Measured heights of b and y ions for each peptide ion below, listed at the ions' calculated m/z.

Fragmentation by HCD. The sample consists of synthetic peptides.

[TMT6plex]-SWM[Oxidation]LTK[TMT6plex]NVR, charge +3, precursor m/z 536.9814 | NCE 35
175.1190 999 y1
317.2022 333 b1
373.2477 333 y4^2
480.3136 222 y6^2
503.2816 222 b2
611.3569 222 b6^2
650.3170 111 b3
668.3784 333 b7^2
717.9126 111 b8^2

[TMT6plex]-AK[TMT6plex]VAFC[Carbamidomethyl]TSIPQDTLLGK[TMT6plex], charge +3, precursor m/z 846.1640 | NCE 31
376.2757 70 y1
379.2704 10 b3^2
414.7890 40 b4^2
433.2972 300 y2
488.3232 30 b5^2
546.3813 240 y3
550.8293 450 y8^2
568.3386 80 b6^2
607.3713 30 y9^2
618.8624 170 b7^2
658.4652 10 b2
659.4653 100 y4
662.3784 869 b8^2
718.9204 639 b9^2
757.5336 10 b3
760.5130 130 y5
831.4761 50 b11^2
875.5400 150 y6
888.9896 80 b12^2
939.5134 60 b13^2
940.0135 40 y15^2
975.6392 20 b5
996.0554 40 b14^2
1003.5985 50 y7
1052.5974 30 b15^2
1100.6512 999 y8
1135.6698 20 b6
1213.7354 30 y9
1236.7175 30 b7
1300.7673 30 y10
1323.7495 150 b8
1401.8151 10 y11
1436.8336 290 b9
1561.8457 10 y12

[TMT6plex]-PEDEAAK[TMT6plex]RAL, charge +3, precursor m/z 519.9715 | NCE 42
132.1019 110 y1
203.1390 40 y2
359.2401 80 y3
394.2712 50 y5^2
429.7898 420 y6^2
456.2656 260 b2
494.3111 819 y7^2
551.8245 140 y8^2
571.2925 999 b3
600.3373 280 b7^2
616.3458 100 y9^2
700.3351 460 b4
771.3722 180 b5
842.4093 60 b6
987.6149 40 y7
1231.6843 50 y9

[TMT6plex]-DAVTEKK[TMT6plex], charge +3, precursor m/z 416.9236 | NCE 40
252.6890 50 y2^2
345.1971 490 b1
376.2757 909 y1
416.2343 999 b2
504.3707 260 y2
515.3027 460 b3
616.3503 100 b4
633.4133 110 y3
734.4610 50 y4

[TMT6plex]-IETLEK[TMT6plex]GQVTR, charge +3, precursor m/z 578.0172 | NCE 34
175.1190 749 y1
343.2543 250 b1
459.2901 500 y6^2
472.2969 250 b2
573.3445 250 b3
586.8682 500 b6^2
615.3789 250 b7^2
630.8773 500 y9^2
679.4082 999 b8^2
695.3986 500 y10^2
728.9424 500 b9^2
779.4662 500 b10^2

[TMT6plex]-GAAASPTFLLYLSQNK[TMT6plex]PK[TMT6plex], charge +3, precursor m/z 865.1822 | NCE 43
120.0811 689 immonium F
287.1917 120 b1
358.2288 310 b2
376.2757 290 y1
429.2659 430 b3
473.3285 899 y2
500.3030 629 b4
580.3636 40 y6^2
587.3350 999 b5
785.4355 470 b7
830.5864 60 y3
932.5039 420 b8
944.6293 60 y4
1045.5880 230 b9
1158.6720 110 b10
1159.7200 160 y6
1272.8040 60 y7
1435.8673 70 y8

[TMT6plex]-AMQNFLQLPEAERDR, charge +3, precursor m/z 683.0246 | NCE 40
175.1190 310 y1
223.6271 80 y3^2
290.1459 70 y2
301.2073 180 b1
323.6670 100 y5^2
432.2478 310 b2
436.7147 200 y7^2
446.2470 20 y3
493.2567 40 y8^2
557.2860 20 y9^2
560.3064 410 b3
613.8280 20 y10^2
674.3493 999 b4
744.3837 10 y12^2
775.3693 20 y6
808.4130 10 y13^2
821.4177 549 b5
872.4221 150 y7
873.9332 20 y14^2
934.5018 210 b6
936.9774 20 b14^2
985.5061 30 y8
1062.5604 110 b7
1113.5647 20 y9
1175.6444 10 b8

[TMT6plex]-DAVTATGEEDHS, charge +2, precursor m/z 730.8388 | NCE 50
243.1088 240 y2
345.1971 889 b1
358.1357 30 y3
416.2343 999 b2
515.3027 739 b3
616.3503 430 b4
687.3875 170 b5
788.4351 50 b6
845.4566 60 b7

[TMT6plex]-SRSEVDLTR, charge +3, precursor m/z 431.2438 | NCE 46
175.1190 999 y1
237.1553 260 b2^2
276.1666 170 y2
280.6713 70 b3^2
317.2022 170 b1
345.1926 430 b4^2
389.2507 629 y3
394.7268 70 b5^2
452.2403 719 b6^2
473.3033 20 b2
504.2776 360 y4
508.7823 20 b7^2
560.3354 30 b3
603.3461 140 y5
689.3780 40 b4
732.3887 50 y6
819.4207 110 y7
903.4733 60 b6

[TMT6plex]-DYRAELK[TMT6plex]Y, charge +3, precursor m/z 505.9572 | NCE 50
182.0812 70 y1
332.6844 160 b3^2
345.1971 999 b1
368.2030 20 b4^2
432.7243 120 b5^2
504.8056 90 y6^2
508.2605 230 b2
539.3391 220 y2
586.3373 90 y7^2
652.4232 110 y3
664.3616 20 b3
781.4657 40 y4
864.4413 20 b5
977.5254 30 b6

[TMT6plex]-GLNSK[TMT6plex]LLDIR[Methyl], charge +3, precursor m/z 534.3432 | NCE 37
189.1346 120 y1
287.1917 20 b1
302.2187 939 y2
400.2757 20 b2
479.8079 50 b5^2
514.3187 20 b3
536.3500 60 b6^2
592.8920 50 b7^2
650.4055 999 b8^2
706.9475 20 b9^2

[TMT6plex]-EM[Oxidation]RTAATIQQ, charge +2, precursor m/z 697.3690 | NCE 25
147.0764 160 y1
275.1350 210 y2
359.2128 110 b1
388.2191 60 y3
417.7207 10 b5^2
453.2393 30 b6^2
489.2667 20 y4
503.7631 50 b7^2
560.3038 200 y5
624.3344 999 b9^2
631.3409 20 y6
662.3493 20 b3
763.3970 10 b4
834.4341 20 b5
888.4897 20 y8
905.4712 30 b6
1006.5189 30 b7
1035.5251 30 y9
1119.6029 110 b8
1247.6615 40 b9

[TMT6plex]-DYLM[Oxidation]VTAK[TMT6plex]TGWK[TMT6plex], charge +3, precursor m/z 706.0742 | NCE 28
345.1971 779 b1
376.2757 470 y1
508.2605 290 b2
539.3447 330 y5^2
562.3550 140 y2
574.8632 559 y6^2
619.3765 629 y3
621.3445 500 b3
625.3871 589 y7^2
674.9213 759 y8^2
698.8992 999 b8^2
720.4242 609 y4
748.4390 220 y9^2
749.4230 559 b9^2
768.3799 160 b4
804.9810 200 y10^2
870.9734 200 b11^2
886.5127 340 y11^2

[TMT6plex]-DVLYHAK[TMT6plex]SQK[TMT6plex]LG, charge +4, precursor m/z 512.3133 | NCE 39
189.1234 10 y2
345.1971 290 b1
429.2396 220 b5^2
442.9468 160 y8^3
444.2656 579 b2
458.2711 60 b8^3
464.7581 70 b6^2
497.3012 30 y9^3
500.9573 70 b9^3
546.3813 120 y3
557.3496 929 b3
559.8685 480 y6^2
595.3871 999 y7^2
643.3871 20 b7^2
663.9165 320 y8^2
674.4398 50 y4
720.4130 649 b4
745.4482 80 y9^2
761.4719 160 y5
801.9902 10 y10^2
857.4719 30 b5